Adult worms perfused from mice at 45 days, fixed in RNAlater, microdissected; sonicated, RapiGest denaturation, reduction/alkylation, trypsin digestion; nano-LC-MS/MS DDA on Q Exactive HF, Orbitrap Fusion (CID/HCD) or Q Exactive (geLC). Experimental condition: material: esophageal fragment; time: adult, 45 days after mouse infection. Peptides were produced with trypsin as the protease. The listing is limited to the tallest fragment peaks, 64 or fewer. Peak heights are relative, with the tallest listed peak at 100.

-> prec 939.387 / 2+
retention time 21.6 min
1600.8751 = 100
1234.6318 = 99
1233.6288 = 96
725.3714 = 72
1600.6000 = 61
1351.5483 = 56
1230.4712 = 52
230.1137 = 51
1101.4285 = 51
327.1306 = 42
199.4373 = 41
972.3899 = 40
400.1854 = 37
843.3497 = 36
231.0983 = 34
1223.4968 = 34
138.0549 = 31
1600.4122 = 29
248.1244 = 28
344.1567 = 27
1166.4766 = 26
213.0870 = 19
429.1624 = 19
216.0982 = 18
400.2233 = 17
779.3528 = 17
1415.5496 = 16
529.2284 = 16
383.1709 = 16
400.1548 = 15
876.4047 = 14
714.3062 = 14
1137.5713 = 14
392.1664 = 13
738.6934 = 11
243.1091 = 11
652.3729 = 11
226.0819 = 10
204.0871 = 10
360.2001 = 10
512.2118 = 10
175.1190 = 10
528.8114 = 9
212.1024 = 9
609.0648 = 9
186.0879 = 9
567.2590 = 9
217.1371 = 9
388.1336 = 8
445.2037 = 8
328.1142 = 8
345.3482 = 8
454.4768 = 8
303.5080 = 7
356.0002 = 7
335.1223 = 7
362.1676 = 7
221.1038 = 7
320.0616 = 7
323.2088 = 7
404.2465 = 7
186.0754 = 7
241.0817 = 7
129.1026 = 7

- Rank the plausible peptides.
  MIM[+15.9949]HGQEEEEGQTNQT (high) / M[+15.9949]IMHGQEEEEGQTNQT (very low)
Positional isomers that this scan does not fully resolve.

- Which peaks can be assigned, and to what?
  217.1371 -> a2+; 230.1137 -> y2-H2O+; 231.0983 -> y2-NH3+; 248.1244 -> y2+; 344.1567 -> y3-H2O+; 362.1676 -> y3+; 388.1336 -> internal-EEE; 392.1664 -> b3+; 445.2037 -> y4-H2O+; 529.2284 -> b4+; 714.3062 -> b6+; 779.3528 -> b7-CH4SO+; 843.3497 -> b7+; 972.3899 -> b8+; 1101.4285 -> b9+; 1166.4766 -> b10-CH4SO+; 1223.4968 -> b11-CH4SO+; 1230.4712 -> b10+; 1351.5483 -> b12-CH4SO+; 1415.5496 -> b12+
Probably mixed in: SPNTENPPKADHLDANR [z=2] - 175.1190 -> y1+; 360.2001 -> y3+; 400.1854 -> b4+; 725.3714 -> y6+; 1233.6288 -> y11+